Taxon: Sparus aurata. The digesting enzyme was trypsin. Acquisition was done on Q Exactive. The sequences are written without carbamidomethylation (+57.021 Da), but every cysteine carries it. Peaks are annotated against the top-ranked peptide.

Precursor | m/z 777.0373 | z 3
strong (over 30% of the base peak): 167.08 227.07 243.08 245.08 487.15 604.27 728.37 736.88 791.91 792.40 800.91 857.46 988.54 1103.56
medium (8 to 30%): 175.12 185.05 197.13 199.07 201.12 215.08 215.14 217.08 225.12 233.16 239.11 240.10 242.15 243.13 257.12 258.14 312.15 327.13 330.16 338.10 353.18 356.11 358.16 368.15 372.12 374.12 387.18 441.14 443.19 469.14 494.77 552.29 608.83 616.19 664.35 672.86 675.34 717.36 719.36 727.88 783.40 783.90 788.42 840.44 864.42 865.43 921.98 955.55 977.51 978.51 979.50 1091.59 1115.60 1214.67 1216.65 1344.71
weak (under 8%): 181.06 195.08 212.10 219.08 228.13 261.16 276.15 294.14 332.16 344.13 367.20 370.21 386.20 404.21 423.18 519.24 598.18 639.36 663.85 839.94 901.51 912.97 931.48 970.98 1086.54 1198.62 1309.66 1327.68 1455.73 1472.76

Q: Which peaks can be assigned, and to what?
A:
int SL 201.12
a2 215.08
int EL-CO 215.14
int ED-CO 217.08
int EL-H2O 225.12
int ED-H2O 227.07
int LQ 242.15
b2 243.08
int EL 243.13
int ED 245.08
int QQ 257.12
y2-H2O 258.14
y2 276.15
a3 344.13
int EDE-H2O 356.11
int DEL 358.16
int LQQ 370.21
b3 372.12
int EDE 374.12
y3-H2O 386.20
y3-NH3 387.18
y3 404.21
b4-H2O 469.14
b4 487.15
y8^2 494.77
y4 519.24
y9^2 552.29
b5-H2O 598.18
y10^2 608.83
b5 616.19
y11-H2O^2 663.85
y11-NH3^2 664.35
y11^2 672.86
y5 675.34
y12-H2O^2 727.88
y12-NH3^2 728.37
y12^2 736.88
y6 788.42
y13-H2O^2 791.91
y13-NH3^2 792.40
y13^2 800.91
y14^2 857.46
y7 901.51
y15-H2O^2 912.97
y15^2 921.98
y16-NH3^2 970.98
y16^2 979.50
y8 988.54
y9-NH3 1086.54
y9 1103.56
y10 1216.65
y11-NH3 1327.68
y11 1344.71
y12-NH3 1455.73
y12 1472.76

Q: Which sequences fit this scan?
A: [Gln->pyro-Glu]-QMEDELQQQIDSLLRDQEK
Assignment confidence: very high

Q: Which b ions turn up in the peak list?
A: b2, b3, b4 and b5.

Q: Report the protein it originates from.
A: Keratin, type II cytoskeletal 8 (LOC115577207, A0A671WU88), residues 88 to 106.

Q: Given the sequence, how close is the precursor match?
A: The theoretical value, m/z 777.0374, yields a relative error of -0.1 ppm.

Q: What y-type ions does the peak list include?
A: y2, y3, y4, y5, y6, y7, y8, y9, y10, y11, y12, y13, y14, y15 and y16.